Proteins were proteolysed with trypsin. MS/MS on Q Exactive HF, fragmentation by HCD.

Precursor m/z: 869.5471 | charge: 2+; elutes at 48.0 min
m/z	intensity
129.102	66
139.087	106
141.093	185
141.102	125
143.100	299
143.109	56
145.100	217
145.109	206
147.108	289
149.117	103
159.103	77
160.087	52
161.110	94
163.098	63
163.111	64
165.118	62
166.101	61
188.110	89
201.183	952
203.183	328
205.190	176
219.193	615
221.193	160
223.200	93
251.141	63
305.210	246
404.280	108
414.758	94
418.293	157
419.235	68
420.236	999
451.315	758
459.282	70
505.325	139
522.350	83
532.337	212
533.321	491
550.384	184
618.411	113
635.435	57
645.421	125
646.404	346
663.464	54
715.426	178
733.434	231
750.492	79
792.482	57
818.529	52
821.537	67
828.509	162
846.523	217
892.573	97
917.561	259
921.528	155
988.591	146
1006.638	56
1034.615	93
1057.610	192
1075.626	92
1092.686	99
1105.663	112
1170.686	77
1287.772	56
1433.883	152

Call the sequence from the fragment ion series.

The precursor m/z of 869.5471 at charge 2+ translates to a neutral mass of 1737.080 Da.

y ladder as read from the C-terminus, with water plus a proton (19.018) as the base:
y1 451.315: +432.297 = K(+304.21)
y2 550.384: +99.069 = V
y3 663.464: +113.080 = L/I
y4 750.492: +87.028 = S
y5 821.537: +71.045 = A
y6 892.573: +71.036 = A
y8 1092.686: +200.113 = possibly L/I + S, or T + V (order not shown)
Delta mass, final y ion to intact peptide (MH+): 645.40 = residues not identified by this step

We read the b series from the N-terminus, starting from a proton (1.007):
b1 420.236: +419.229 = D with the terminal +304.21
b2 533.321: +113.085 = L/I
b3 646.404: +113.083 = L/I
b4 733.434: +87.030 = S
b5 846.523: +113.089 = L/I
b6 917.561: +71.038 = A
b7 988.591: +71.030 = A
b8 1075.626: +87.035 = S
b10 1287.772: +212.146 = possibly L/I + V (order not shown)
How far from the last b ion to MH+ minus water? 432.30 = K(+304.21)

[iTRAQ8plex]-DLLSLAASLVK[iTRAQ8plex] matches; calculated mass 1737.086 Da. These steps cannot tell L from I.

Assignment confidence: 0.99
Fragment matches: [(420.24, "b1"), (451.32, "y1"), (533.32, "b2"), (646.40, "b3"), (917.56, "b6"), (305.21, "tag ion"), (733.43, "b4"), (846.52, "b5"), (1057.61, "b8-H2O"), (550.38, "y2"), (715.43, "b4-H2O"), (828.51, "b5-H2O"), (988.59, "b7"), (505.33, "a2"), (618.41, "a3"), (1092.69, "y8"), (892.57, "y6"), (1075.63, "b8"), (750.49, "y4"), (1170.69, "b9-H2O"), (821.54, "y5"), (1287.77, "b10"), (663.46, "y3"), (818.53, "a5")]